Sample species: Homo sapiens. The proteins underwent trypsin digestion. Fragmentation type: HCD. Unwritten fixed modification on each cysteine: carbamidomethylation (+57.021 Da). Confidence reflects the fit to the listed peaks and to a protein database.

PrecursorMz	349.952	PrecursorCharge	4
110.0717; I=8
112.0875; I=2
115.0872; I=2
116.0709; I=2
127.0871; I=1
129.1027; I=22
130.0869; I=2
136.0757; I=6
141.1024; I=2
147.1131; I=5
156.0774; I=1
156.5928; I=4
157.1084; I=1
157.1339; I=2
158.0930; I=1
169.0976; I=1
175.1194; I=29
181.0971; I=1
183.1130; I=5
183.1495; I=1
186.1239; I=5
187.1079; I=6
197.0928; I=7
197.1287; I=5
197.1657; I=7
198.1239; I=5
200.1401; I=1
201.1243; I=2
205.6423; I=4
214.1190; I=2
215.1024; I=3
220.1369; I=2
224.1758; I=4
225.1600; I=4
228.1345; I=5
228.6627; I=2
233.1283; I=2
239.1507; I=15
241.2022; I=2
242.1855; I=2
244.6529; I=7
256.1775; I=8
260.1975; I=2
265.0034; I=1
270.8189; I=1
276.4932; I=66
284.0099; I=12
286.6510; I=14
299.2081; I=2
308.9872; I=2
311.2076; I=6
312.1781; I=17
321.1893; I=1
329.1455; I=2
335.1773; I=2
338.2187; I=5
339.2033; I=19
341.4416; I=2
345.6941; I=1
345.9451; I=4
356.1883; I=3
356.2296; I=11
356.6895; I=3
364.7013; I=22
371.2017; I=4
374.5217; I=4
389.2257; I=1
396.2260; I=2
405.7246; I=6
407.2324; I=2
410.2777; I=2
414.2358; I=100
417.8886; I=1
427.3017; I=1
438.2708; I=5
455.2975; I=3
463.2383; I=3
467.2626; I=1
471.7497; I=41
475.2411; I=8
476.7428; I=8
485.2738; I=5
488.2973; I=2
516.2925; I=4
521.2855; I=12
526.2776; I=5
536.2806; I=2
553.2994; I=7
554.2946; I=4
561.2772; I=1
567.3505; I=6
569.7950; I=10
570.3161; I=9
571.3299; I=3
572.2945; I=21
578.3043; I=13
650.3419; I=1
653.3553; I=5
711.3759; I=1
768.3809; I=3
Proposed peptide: KLNVDVRPYHR
Conf.: near certain, 99%
PTMs: none
Formula: C62H101N21O16
Calculated mass: 1395.7735 Da
Intensity explained: 70%
Source protein: Kinesin-like protein KIF2B (KIF2B, Q8N4N8)
Location: 542-552
Organism: Homo sapiens
Measured neutral mass: 1395.779 Da
Residues the ladder does not order: K1-L2
Fragment matches:
imm(H) 110.0717
imm(R-NH3) 112.0875
imm(Y) 136.0757
y2^2 156.5928
y1-H2O 157.1084
y1-NH3 158.0930
y1 175.1194
internal NV-CO 186.1239
internal VD-CO 187.1079
internal LN-CO 200.1401
internal NV 214.1190
internal VD 215.1024
b2-H2O 224.1758
b2-NH3 225.1600
internal LN 228.1345
b2 242.1855
internal VR 256.1775
y6^3 276.4932
y4^2 286.6510
y2 312.1781
internal NVD 329.1455
b3-H2O 338.2187
b3-NH3 339.2033
precursor-NH3^4 345.6941
y5-NH3^2 356.1883
b3 356.2296
y5^2 364.7013
internal DVR 371.2017
y6-NH3^2 405.7246
y6^2 414.2358
a4 427.3017
b4-NH3 438.2708
b4 455.2975
y7-NH3^2 463.2383
y7^2 471.7497
y3 475.2411
internal VRPY 516.2925
y8^2 521.2855
b5-NH3 553.2994
y9-NH3^2 569.7950
y4 572.2945
y9^2 578.3043
y5-NH3 711.3759